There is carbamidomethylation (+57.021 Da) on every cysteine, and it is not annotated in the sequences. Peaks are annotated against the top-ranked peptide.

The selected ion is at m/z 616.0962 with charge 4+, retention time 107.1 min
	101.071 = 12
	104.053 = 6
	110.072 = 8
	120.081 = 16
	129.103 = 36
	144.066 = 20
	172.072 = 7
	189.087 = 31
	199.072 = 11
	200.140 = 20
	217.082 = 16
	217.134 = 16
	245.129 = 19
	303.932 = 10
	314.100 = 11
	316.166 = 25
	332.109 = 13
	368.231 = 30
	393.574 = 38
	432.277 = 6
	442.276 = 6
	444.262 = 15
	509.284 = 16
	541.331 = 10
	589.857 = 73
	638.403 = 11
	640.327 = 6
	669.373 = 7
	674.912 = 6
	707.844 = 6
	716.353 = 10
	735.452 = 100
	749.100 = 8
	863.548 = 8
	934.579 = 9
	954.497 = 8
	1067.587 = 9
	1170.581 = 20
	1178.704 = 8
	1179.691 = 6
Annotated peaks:
y4	442.276
y6 +PV	638.403
y7 +P	735.452
y7(2+)	368.231
y8 +K	863.548
y8(2+)	432.277
y9 +A	934.579
y10(2+) +F	541.331
y11 +P	1178.704
y11(2+)	589.857
y11(3+)	393.574
y13(2+) +GI	674.912
y21(3+)	749.100
b2 +DT	217.082
b3 +D	332.109
b11	1170.581
b2-H2O	199.072
b3-H2O	314.100
a2	189.087
int. AK	200.140
int. PF-CO	217.134
int. PF	245.129
int. PFA	316.166
int. PFAK	444.262
immonium H	110.072
immonium F	120.081
Call: DTDIAVHTFLGIPFAKPPVGPLR
Assignment confidence: 0.99
Lower-ranked matches: none close
Mods: none
Chemical formula: C116H181N29O30
Calculated mass: 2460.3529 Da
Matched intensity: 77%
Backbone bonds with an ion: 11 of 22
Observed mass: 2460.356 Da
Residues whose order the peaks leave open: D1-T2, I4-L10, P18-V19, G20-R23

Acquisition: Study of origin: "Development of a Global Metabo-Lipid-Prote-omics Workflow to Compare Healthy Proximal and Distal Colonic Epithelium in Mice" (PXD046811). Organism: Mus musculus. Sample conditions: genotype: wild type; health: healthy. Enzyme used for proteolysis: trypsin. For these measurements the instrument was Q Exactive HF-X and fragmentation was done by HCD.